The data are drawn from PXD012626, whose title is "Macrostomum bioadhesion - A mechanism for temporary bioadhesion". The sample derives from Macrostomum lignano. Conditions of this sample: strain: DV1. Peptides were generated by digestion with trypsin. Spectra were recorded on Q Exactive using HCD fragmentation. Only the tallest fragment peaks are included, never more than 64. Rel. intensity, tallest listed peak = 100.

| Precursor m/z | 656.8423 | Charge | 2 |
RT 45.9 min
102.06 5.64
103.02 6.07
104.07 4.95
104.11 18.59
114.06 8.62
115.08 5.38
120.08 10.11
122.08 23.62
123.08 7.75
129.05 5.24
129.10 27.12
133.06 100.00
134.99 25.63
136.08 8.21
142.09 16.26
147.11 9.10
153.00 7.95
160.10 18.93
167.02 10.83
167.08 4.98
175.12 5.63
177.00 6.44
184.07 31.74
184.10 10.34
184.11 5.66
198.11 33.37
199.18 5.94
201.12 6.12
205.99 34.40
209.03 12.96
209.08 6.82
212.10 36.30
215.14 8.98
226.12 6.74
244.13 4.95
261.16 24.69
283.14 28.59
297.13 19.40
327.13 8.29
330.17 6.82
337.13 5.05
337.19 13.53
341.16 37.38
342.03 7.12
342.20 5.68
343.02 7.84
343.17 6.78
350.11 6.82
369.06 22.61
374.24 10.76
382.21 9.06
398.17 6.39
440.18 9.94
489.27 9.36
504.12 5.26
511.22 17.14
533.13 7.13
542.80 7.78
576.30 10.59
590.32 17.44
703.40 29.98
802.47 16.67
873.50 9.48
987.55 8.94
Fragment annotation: y6 at 703.40, int. PNA at 283.14, y1-H2O at 129.10, y2 at 261.16, y5 at 590.32, b5 at 511.22, y7 at 802.47, y3 at 374.24, b4 at 440.18, y8 at 873.50, y4 at 489.27, y1 at 147.11, int. PNAV at 382.21, y9 at 987.55, b1 at 114.06, int. DPN at 327.13, y10^2+ at 542.80, int. LTD at 330.17, int. DPNA at 398.17, y2-NH3 at 244.13
Peptide: (+42.01)-ADPNAVLTDINK (very strong, 99%)
Formula: C56H93N15O21; Calculated monoisotopic mass: 1311.6670 Da; Precursor error: +2.3 ppm; Bonds covered: 11 of 11; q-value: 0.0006; Source protein: Thymosin beta (BOX15_Mlig018236g1, A0A267EH22); Location: 2-13; Species: Macrostomum lignano; Neutral mass: 1311.670 Da